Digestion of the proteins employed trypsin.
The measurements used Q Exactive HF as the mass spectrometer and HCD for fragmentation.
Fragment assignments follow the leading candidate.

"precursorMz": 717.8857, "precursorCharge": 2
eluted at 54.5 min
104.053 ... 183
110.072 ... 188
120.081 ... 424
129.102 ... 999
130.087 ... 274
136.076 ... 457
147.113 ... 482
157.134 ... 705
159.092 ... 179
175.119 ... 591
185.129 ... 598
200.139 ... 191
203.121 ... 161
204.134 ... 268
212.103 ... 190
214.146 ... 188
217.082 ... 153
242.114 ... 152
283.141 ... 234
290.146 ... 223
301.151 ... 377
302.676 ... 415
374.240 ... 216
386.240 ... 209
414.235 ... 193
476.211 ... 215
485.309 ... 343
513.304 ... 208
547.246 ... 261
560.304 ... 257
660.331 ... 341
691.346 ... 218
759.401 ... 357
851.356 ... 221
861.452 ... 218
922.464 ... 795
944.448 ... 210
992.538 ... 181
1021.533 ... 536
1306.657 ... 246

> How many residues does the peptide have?
It contains 13 residues.

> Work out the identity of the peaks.
175.12 -> y1, 290.15 -> y2, 476.21 -> y4, 547.25 -> y5, 660.33 -> y6, 759.40 -> y7, 922.46 -> y8, 1021.53 -> y9, 1306.66 -> y12, 301.15 -> b3, 414.24 -> b4, 513.30 -> b5, 283.14 -> b3-H2O, 386.24 -> a4, 485.31 -> a5, 136.08 -> Y immonium

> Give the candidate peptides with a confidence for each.
KGDIVYVLAGEDR
Certainty: confident

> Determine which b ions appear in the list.
b3, b4 and b5.